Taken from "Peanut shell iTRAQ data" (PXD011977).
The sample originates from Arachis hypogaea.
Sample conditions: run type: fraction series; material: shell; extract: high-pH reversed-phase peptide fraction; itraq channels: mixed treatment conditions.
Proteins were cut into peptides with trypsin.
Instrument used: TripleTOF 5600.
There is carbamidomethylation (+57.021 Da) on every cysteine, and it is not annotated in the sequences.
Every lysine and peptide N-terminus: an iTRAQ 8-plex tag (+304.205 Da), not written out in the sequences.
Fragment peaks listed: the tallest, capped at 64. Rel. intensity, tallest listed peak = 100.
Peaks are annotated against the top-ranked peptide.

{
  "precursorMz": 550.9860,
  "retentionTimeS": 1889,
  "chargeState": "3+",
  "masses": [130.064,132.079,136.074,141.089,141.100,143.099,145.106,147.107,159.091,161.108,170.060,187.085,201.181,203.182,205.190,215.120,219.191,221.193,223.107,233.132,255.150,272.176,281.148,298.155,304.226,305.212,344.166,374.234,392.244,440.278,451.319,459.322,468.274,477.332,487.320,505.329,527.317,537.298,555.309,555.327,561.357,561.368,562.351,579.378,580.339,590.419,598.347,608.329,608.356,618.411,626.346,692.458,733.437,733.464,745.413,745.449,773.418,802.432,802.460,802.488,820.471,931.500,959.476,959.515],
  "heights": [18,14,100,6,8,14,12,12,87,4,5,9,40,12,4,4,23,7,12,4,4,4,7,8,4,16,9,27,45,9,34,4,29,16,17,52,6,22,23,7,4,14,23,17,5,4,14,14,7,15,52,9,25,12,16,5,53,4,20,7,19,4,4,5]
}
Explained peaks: 451.32: y1 | 579.38: y2 | 692.46: y3 | 468.27: b1 | 555.31: b2 | 626.35: b3 | 773.42: b4 | 561.37: y2-18 | 562.35: y2-17 | 537.30: b2-18 | 608.33: b3-18 | 440.28: a1 | 527.32: a2 | 598.35: a3 | 136.07: imm(Y) | 159.09: imm(W) | 305.21: tag ion
ID: YSAFWLQK (0.99)
PTMs: only the fixed ones; Calculated mass: 1649.9391 Da; Precursor mass error: -1.8 ppm; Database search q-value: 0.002